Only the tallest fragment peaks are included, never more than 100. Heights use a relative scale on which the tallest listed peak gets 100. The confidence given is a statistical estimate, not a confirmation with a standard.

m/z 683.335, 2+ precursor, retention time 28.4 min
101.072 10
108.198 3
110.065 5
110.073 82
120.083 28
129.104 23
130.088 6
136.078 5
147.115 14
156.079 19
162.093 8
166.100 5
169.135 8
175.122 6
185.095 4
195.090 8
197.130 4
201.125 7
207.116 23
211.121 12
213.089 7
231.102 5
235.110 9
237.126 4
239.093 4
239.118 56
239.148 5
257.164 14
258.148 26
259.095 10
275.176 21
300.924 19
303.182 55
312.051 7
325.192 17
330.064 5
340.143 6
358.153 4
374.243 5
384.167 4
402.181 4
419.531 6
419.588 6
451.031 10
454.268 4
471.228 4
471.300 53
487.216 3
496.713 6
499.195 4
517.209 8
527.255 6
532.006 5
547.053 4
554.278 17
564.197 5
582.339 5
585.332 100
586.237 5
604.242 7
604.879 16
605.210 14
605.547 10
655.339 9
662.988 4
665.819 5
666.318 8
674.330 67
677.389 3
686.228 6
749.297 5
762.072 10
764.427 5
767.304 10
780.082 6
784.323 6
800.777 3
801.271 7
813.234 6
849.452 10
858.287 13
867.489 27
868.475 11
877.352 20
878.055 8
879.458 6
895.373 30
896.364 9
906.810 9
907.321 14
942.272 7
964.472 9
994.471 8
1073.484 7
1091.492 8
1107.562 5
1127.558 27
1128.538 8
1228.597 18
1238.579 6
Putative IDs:
1. EEIDDSSIDSKK - 90%
Source protein: DUF2197 domain-containing protein (CNY62_02300, A0A291KDZ4); Position in protein: 18-29; Taxon: Brochothrix thermosphacta; Residues whose order the peaks leave open: S7-K11
Fragment assignments: 147.115 (y1); 677.389 (y6); 764.427 (y7); 879.458 (y8); 994.471 (y9); 1107.562 (y10); 554.278 (y10++); 259.095 (b2); 487.216 (b4); 129.104 (y1-H2O); 130.088 (y1-NH3); 231.102 (a2); 674.330 (precursor-H2O++)

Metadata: The sample: material: bacterial cells; medium: meat simulation medium; time: exponential growth phase. Proteolysis: trypsin. Recorded with HCD fragmentation (instrument: Q Exactive HF-X).